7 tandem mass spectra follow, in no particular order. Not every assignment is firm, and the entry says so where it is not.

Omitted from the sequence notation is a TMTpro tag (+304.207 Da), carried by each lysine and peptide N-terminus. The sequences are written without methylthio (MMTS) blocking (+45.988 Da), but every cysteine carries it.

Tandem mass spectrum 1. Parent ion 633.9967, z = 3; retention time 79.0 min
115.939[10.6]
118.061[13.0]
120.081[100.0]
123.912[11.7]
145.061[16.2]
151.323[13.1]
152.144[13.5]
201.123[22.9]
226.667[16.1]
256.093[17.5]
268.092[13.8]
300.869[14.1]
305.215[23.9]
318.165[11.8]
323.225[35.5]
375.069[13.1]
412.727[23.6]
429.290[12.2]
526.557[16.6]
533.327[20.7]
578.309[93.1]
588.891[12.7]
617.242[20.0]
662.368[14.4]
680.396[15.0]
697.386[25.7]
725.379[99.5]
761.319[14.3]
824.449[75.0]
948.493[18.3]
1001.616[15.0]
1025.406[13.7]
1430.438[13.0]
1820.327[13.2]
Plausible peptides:
- SADFVVESIGSEVGSL: tentative
Fragment annotation: F immonium = 120.081; b4 = 725.379; b3 = 578.309; b5 = 824.449; a4 = 697.386; intact tag = 305.215; y2-H2O = 201.123; int(GS) = 145.061

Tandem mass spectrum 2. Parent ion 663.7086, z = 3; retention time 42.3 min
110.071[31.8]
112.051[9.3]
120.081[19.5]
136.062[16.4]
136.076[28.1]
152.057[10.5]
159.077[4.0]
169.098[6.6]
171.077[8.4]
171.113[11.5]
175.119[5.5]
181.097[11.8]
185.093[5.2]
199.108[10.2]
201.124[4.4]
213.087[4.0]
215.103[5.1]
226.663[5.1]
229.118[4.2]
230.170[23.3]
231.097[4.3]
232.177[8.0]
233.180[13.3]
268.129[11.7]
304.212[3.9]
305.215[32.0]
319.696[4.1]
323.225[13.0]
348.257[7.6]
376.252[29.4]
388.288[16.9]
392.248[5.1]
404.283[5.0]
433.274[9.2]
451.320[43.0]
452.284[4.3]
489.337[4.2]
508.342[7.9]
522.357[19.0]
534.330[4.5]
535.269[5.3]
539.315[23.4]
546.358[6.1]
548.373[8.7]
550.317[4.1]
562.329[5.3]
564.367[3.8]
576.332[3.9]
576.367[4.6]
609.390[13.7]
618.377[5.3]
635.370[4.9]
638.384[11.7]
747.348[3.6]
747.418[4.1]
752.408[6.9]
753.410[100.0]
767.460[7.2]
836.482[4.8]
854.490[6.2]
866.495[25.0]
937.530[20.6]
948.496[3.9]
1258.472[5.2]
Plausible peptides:
- AYVDLAPTSGTSAK: confident
Calculated mass: 1988.1076 Da
Bonds covered: 11 of 13
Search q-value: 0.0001
Source protein: Peroxisomal multifunctional enzyme type 2 (HSD17B4, P51659)
Residues the ladder does not order: P7-T8, G10-T11
Fragment annotation: b4 = 753.410; y1 = 451.320; intact tag = 305.215; b1 = 376.252; Y immonium = 136.076; b5 = 866.495; b2 = 539.315; b6 = 937.530; y2 = 522.357; y3 = 609.390; int(PT-H2O) = 181.097; b3 = 638.384; int(PT-CO) = 171.113; int(PT) = 199.108; a1 = 348.257; y5 = 767.460; int(AP) = 169.098; y6 = 854.490; int(VD) = 215.103; y6-H2O = 836.482; int(DL-CO) = 201.124; int(DL) = 229.118; int(GT) = 159.077

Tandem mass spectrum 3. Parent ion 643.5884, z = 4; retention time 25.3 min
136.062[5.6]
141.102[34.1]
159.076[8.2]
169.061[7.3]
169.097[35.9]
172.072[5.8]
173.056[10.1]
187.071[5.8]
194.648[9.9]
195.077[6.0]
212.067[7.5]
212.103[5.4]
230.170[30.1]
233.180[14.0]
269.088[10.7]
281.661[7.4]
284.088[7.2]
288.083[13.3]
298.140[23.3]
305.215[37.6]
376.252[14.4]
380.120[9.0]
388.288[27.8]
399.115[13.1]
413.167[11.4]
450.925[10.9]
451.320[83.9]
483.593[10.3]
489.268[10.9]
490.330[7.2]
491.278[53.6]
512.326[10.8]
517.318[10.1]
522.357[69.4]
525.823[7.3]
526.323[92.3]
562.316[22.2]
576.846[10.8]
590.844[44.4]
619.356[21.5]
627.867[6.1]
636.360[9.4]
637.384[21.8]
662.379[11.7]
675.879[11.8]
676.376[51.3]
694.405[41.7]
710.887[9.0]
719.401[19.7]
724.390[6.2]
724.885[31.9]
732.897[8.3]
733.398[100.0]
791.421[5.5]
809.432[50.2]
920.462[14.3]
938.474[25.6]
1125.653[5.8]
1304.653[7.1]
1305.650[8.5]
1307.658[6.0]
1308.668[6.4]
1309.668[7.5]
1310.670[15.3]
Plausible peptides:
- ADAGKEGNNPAEN[+0.9840]GDAK: confident
Calculated mass: 2570.3394 Da
Bonds covered: 14 of 16
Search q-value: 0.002
Source protein: Non-histone chromosomal protein HMG-17 (HMGN2, P05204)
Residues the ladder does not order: G4-K5, P10-A11
Fragment annotation: b9^2+ = 733.398; b5^2+ = 526.323; y1 = 451.320; y2 = 522.357; b2 = 491.278; b8^2+ = 676.376; y5 = 809.432; b6^2+ = 590.844; y4 = 694.405; intact tag = 305.215; int(PA) = 169.097; int(PA-CO) = 141.102; b9-NH3^2+ = 724.885; y6 = 938.474; int(PAE) = 298.140; b3 = 562.316; y3 = 637.384; b7^2+ = 619.356; b1 = 376.252; y6-H2O = 920.462; int(N[+0.9840]GD) = 288.083; int(PAEN[+0.9840]) = 413.167; b5-H2O^2+ = 517.318; int(N[+0.9840]G) = 173.056; int(DA-CO) = 159.076; int(GK) = 490.330; b9-H2O^2+ = 724.390; int(GN) = 172.072; int(DA) = 187.071; y5-H2O = 791.421; int(NP) = 212.103

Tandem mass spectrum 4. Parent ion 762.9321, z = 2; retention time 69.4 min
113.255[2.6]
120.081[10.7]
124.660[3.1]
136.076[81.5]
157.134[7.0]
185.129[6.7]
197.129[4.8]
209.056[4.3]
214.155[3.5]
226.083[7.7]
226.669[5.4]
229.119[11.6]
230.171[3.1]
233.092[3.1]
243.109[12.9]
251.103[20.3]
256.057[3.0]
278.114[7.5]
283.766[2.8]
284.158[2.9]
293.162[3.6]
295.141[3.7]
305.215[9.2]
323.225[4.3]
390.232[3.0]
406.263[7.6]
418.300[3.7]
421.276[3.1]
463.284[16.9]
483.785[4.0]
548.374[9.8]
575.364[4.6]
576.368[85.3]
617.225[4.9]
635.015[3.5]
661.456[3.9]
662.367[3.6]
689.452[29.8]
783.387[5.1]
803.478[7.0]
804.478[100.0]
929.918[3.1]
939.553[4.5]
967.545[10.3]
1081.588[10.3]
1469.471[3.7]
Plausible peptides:
- TGLIDYNQLAL: confident
Calculated mass: 1523.8520 Da
Bonds covered: 7 of 10
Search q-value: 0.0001
Source protein: Serine hydroxymethyltransferase, mitochondrial (SHMT2, P34897)
Residues the ladder does not order: Q8-L11
Fragment annotation: b5 = 804.478; b3 = 576.368; Y immonium = 136.076; b4 = 689.452; b2 = 463.284; int(NQ) = 243.109; int(ID) = 229.119; b7 = 1081.588; b6 = 967.545; a3 = 548.374; intact tag = 305.215; b1 = 406.263; int(YN) = 278.114; y2-H2O = 185.129; a6 = 939.553; a4 = 661.456

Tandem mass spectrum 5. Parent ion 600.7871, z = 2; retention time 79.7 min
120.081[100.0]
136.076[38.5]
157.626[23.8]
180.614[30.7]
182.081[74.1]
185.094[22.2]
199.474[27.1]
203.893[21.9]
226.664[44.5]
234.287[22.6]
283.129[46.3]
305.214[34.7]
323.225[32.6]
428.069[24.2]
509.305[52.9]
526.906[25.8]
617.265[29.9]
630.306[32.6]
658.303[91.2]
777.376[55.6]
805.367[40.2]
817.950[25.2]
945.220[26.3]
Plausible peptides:
- GFCFITY: confident
Calculated mass: 1199.5680 Da
Bonds covered: 5 of 6
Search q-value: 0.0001
Source protein: Heterogeneous nuclear ribonucleoprotein D-like (HNRNPDL, O14979)
Residues the ladder does not order: G1-F2
Fragment annotation: F immonium = 120.081; b3 = 658.303; y1 = 182.081; a4 = 777.376; b2 = 509.305; y2 = 283.129; b4 = 805.367; Y immonium = 136.076; intact tag = 305.214; a3 = 630.306

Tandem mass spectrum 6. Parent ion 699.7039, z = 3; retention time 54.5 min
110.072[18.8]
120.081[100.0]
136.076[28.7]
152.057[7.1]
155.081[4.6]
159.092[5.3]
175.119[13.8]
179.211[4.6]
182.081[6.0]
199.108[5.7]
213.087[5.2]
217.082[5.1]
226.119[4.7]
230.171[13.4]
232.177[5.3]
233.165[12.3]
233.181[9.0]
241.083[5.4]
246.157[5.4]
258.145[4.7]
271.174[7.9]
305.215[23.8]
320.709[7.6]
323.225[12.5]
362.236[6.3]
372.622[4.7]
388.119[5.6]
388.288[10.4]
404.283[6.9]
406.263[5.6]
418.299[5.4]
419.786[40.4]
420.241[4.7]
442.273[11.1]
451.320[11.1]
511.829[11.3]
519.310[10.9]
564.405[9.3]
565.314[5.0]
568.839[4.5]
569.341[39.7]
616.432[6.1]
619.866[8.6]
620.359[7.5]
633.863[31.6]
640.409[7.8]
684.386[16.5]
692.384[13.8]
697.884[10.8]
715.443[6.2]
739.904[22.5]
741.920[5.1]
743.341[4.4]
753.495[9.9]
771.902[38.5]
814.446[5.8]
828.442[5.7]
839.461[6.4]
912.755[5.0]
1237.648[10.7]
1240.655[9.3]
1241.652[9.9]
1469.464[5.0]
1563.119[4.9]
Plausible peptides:
- TKPSDEEM[+15.9949]LFIY: confident
Calculated mass: 2096.0997 Da
Bonds covered: 8 of 11
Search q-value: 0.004
Source protein: Acyl-CoA-binding protein (DBI, P07108)
Residues the ladder does not order: P3-S4, E7-M8, F10-I11
Fragment annotation: F immonium = 120.081; b2^2+ = 419.786; b5^2+ = 569.341; b8^2+ = 771.902; b6^2+ = 633.863; Y immonium = 136.076; intact tag = 305.215; b4^2+ = 511.829; y1 = 182.081; b9^2+ = 828.442; b1 = 406.263

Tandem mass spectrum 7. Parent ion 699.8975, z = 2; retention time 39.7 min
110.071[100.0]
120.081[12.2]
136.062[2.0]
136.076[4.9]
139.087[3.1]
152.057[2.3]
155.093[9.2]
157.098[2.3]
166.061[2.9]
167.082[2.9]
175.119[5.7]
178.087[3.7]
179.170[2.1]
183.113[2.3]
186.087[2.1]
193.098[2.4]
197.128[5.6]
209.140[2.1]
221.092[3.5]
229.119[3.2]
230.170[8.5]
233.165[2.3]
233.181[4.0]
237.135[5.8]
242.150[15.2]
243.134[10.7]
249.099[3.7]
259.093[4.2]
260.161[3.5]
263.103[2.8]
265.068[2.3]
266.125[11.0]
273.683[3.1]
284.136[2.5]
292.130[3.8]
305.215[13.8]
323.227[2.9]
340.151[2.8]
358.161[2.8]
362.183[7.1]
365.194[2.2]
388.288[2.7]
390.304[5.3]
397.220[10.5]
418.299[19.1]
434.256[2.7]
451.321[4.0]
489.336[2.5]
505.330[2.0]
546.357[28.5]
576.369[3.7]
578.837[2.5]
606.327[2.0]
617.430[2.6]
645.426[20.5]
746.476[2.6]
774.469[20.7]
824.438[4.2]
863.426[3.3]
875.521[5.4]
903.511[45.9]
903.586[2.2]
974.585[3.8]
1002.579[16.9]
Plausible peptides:
- LQVEEVHQL: confident
Calculated mass: 1397.7839 Da
Bonds covered: 7 of 8
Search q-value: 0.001
Source protein: Diablo IAP-binding mitochondrial protein (DIABLO, Q9NR28)
Residues the ladder does not order: Q8-L9
Fragment annotation: H immonium = 110.071; b5 = 903.511; b2 = 546.357; b4 = 774.469; b3 = 645.426; b1 = 418.299; b6 = 1002.579; y2-H2O = 242.150; intact tag = 305.215; int(HQ) = 266.125; y2-NH3 = 243.134; y3 = 397.220; int(VH) = 237.135; a5 = 875.521; a1 = 390.304; int(EE) = 259.093; a6 = 974.585; y2 = 260.161; int(VE) = 229.119; int(VEE-H2O) = 340.151; int(VEE) = 358.161; a3 = 617.430; a4 = 746.476; int(VHQ) = 365.194; int(VH-CO) = 209.140

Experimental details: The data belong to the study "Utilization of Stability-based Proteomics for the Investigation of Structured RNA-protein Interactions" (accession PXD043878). Derived from Homo sapiens. Conditions of this sample: strain: LNCaP; material: nuclear lysate. Proteolysis was carried out with trypsin. Fragmentation by HCD; spectra measured on Orbitrap Exploris 480.